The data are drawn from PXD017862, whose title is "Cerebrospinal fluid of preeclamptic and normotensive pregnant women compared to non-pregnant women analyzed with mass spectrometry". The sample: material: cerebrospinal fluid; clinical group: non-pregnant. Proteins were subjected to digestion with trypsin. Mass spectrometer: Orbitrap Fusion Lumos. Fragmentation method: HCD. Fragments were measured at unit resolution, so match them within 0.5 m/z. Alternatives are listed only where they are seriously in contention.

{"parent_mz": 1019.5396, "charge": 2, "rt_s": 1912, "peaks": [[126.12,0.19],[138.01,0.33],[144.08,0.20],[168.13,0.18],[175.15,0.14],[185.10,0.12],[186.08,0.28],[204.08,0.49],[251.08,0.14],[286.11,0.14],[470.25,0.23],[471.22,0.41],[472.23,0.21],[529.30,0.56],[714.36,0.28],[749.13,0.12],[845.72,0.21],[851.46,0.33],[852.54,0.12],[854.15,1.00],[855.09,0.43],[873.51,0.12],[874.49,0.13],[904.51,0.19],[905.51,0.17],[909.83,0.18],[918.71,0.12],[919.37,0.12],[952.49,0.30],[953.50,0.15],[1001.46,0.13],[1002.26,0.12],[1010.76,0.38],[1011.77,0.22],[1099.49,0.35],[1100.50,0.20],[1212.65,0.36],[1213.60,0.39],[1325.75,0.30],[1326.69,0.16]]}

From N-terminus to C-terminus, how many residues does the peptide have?
Number of residues: 18.

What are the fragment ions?
529.30 [y4]; 714.36 [y6 +GK]; 851.46 [y7 +H]; 952.49 [y8 +T]; 1099.49 [y9 +F]; 1212.65 [y10 +L]; 1325.75 [y11 +I]; 854.15 [y15 2+]; 918.71 [y16 2+ +E]; 286.11 [y2-H2O]; 185.10 [b2-H2O]; 186.08 [b2-NH3]; 175.15 [y1 or a2]; 1010.76 [precursor-H2O 2+]; 852.54 [y7 M+1]; 953.50 [y8 M+1]; 1100.50 [y9 M+1]; 1326.69 [y11 M+1]

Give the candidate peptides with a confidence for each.
TTEPNGLILFTHGKPQER - very strong